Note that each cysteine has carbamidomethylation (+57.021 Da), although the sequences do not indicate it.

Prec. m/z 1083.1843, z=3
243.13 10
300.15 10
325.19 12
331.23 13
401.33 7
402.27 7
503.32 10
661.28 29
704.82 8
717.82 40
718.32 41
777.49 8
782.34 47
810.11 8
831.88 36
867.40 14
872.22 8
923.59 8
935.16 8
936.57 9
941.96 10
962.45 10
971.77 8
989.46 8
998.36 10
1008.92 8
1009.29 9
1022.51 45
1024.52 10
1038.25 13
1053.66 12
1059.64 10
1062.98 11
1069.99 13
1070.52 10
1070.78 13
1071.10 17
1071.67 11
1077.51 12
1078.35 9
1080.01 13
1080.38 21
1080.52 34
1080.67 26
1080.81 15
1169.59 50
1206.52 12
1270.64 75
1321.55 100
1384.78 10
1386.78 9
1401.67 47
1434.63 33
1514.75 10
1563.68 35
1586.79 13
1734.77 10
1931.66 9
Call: LPNPPAQDEDEDIEVALMTFDQFETAIAK
Match probability: 90%
Alternatives: PLNPPAQDEDEDIEVALMTFDQFETAIAK (5%)
Modifications: none
Monoisotopic mass: 3246.5278 Da
Mass error: +1.0 ppm
Cleavages seen: 14 of 28
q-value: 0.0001
Order not shown by the fragments: L1-N3, P4-E9, D10-E11, V15-A16, D21-E24, I27-K29
Peak assignments under the best match: 1321.55: b12; 1270.64: y11; 1169.59: y10; 1401.67: y12; 1022.51: y9; 1563.68: b14; 1434.63: b13; 331.23: y3; 1206.52: b11; 1077.51: precursor-NH3 3+; 325.19: b3; 962.45: b9; 1514.75: y13; 503.32: y5; 243.13: internal IE; 300.15: internal EVA; 402.27: y4

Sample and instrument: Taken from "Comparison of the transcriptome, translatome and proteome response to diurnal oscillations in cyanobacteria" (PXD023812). Species of origin: Synechocystis sp. PCC 6803 substr. GT-I. Experimental condition: strain: PCC 6803 substrain GT-I; material: cells; medium: BG-11; setting: turbidostat photobioreactor, artificial day-night light regime, 7% CO2. The peptides result from digestion with trypsin. Instrument: Q Exactive HF (fragmentation by HCD).